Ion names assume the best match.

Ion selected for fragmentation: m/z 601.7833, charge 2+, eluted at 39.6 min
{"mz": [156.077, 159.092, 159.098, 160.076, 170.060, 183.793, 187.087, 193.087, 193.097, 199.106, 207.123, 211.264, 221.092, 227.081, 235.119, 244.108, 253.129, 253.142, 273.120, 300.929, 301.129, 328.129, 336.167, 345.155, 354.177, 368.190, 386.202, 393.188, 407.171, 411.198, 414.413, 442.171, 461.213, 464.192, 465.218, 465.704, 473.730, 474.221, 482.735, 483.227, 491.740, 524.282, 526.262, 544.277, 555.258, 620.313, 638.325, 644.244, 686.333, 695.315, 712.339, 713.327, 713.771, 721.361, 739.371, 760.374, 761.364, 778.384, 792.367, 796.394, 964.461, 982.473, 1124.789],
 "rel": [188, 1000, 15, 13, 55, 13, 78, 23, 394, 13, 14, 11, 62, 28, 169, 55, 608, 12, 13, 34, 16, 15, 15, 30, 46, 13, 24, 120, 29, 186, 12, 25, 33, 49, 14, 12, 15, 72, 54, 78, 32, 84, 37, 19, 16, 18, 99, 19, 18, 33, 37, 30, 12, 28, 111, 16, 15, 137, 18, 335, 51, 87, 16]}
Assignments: 156.077 y1, 159.092 immonium W, 193.097 a2, 199.106 internal TP, 221.092 b2, 235.119 y2-18, 244.108 internal WG, 253.129 y2, 273.120 internal GTN, 336.167 y3-18, 345.155 internal WGT, 354.177 y3, 386.202 internal GTNL, 393.188 y4-18, 407.171 b3, 411.198 y4, 464.192 b4, 482.735 y9-18(2+), 483.227 y9-17(2+), 491.740 y9(2+), 524.282 y5, 620.313 y6-18, 638.325 y6, 721.361 y7-18, 739.371 y7, 778.384 y8-18, 792.367 b7, 796.394 y8, 964.461 y9-18, 982.473 y9
Putative peptide: GYWGTNLGTPH - 99%
Elemental formula: C55H75N15O16 | Calculated monoisotopic mass: 1201.5516 Da | Mass error: +0.4 ppm | Bonds covered: 9 of 10 | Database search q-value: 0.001 | Precursor neutral mass: 1201.552 Da | Cleavage: one end was not made by the enzyme

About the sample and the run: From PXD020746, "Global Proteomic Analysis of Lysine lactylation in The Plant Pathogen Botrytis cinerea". Recorded for this sample: organism: Botrytis cinerea; strain: B05.10; material: mycelium; genotype: wild type; medium: YEPD; extract: anti-lactyllysine enriched tryptic peptides. Digest: trypsin. Instrument = Q Exactive HF; fragmentation = HCD.